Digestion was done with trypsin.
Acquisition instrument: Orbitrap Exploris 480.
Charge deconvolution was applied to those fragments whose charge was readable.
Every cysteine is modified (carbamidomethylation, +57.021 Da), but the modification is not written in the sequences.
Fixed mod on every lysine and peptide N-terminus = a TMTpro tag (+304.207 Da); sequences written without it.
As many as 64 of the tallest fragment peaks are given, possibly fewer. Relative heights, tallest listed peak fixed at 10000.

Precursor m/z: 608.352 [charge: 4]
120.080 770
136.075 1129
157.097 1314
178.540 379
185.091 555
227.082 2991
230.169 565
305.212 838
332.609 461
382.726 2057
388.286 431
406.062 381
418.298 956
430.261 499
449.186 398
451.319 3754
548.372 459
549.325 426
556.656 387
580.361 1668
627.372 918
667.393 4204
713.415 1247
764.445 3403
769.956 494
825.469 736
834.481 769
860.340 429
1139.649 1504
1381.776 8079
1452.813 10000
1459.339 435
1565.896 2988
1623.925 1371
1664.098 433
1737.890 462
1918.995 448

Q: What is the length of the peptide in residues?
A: Residues: 16.

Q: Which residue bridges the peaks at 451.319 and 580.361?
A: For a gap of 129.042, the match is glutamate (E), with residue mass 129.043.

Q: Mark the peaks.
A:
y1 +K	451.319
y2 +E	580.361
y3 +S	667.393
y4 +P	764.445
y4^2	382.726
b1 +I	418.298
b7	1139.649
b9 +IE	1381.776
b10 +A	1452.813
b11 +L	1565.896
b12-NH3^2	825.469
internal PS-CO	157.097
internal PS	185.091
Imm-F	120.080
Imm-Y	136.075
intact tag	305.212

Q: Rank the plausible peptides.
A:
1. IFSRPAYIEALTPSEK, secure

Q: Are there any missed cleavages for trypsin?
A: Zero.

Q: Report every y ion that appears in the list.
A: y1, y2, y3 and y4.

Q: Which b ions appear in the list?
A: b1, b7, b9, b10 and b11.